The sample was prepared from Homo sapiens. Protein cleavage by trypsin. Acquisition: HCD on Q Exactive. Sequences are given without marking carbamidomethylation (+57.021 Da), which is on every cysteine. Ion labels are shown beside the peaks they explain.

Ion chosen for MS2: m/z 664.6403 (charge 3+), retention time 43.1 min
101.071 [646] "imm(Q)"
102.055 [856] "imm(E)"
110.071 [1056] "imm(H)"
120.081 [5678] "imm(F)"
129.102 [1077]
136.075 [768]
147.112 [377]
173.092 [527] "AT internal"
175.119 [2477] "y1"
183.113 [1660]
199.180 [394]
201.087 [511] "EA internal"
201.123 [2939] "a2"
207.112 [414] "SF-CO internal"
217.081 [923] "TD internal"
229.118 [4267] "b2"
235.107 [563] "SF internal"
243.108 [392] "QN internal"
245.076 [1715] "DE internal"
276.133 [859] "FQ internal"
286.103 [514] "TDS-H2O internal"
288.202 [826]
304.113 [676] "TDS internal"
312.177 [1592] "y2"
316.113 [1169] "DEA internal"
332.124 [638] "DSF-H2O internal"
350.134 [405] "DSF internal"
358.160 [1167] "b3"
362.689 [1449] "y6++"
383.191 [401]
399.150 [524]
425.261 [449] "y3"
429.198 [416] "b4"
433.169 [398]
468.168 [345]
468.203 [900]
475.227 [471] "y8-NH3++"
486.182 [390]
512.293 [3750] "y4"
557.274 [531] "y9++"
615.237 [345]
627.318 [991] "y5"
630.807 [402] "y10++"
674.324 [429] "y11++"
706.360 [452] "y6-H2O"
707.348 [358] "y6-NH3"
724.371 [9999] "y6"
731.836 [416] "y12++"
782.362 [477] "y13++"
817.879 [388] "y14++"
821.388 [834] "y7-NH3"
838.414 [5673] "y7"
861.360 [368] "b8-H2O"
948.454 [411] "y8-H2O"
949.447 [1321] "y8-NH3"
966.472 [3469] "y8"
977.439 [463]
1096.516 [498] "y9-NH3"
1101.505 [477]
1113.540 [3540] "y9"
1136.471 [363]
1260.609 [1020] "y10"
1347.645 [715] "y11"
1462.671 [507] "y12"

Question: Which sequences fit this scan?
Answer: LDEATDSFFQNPDSLHR [confident]

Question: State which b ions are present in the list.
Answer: b2, b3 and b4.